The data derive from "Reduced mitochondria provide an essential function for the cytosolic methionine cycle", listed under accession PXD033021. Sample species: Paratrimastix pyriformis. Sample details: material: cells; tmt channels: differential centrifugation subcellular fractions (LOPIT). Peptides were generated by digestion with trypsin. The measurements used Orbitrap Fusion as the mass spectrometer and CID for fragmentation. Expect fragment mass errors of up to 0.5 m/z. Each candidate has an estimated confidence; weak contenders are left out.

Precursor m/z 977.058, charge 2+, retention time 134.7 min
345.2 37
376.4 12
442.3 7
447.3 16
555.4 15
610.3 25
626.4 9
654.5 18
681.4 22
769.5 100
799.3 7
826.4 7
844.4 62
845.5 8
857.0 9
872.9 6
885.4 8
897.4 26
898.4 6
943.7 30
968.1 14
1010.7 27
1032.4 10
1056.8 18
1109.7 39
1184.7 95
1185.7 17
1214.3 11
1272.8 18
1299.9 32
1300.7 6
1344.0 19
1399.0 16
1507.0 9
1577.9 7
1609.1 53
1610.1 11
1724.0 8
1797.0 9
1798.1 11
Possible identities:
- [+229.1629]-DPIVDGALVYAYAK[+229.1629] (confident, 99%)
Modified residues: a TMT 6/10/11-plex tag on the N-terminus and a TMT 6/10/11-plex tag on K14
Intensity explained: 90%
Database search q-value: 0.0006
Taxon: Paratrimastix pyriformis
Assigned peaks:
376.4 → y1
447.3 → y2
610.3 → y3
681.4 → y4
844.4 → y5
943.7 → y6
1056.8 → y7
1184.7 → y9
1299.9 → y10
1399.0 → y11
1609.1 → y13
345.2 → b1
442.3 → b2
555.4 → b3
654.5 → b4
769.5 → b5
897.4 → b7
1010.7 → b8
1109.7 → b9
1272.8 → b10
1344.0 → b11
1507.0 → b12
1577.9 → b13
626.4 → a4
968.1 → p-H2O++
845.5 → y5 13C
898.4 → b7 13C
1185.7 → y9 13C
1300.7 → y10 13C
1610.1 → y13 13C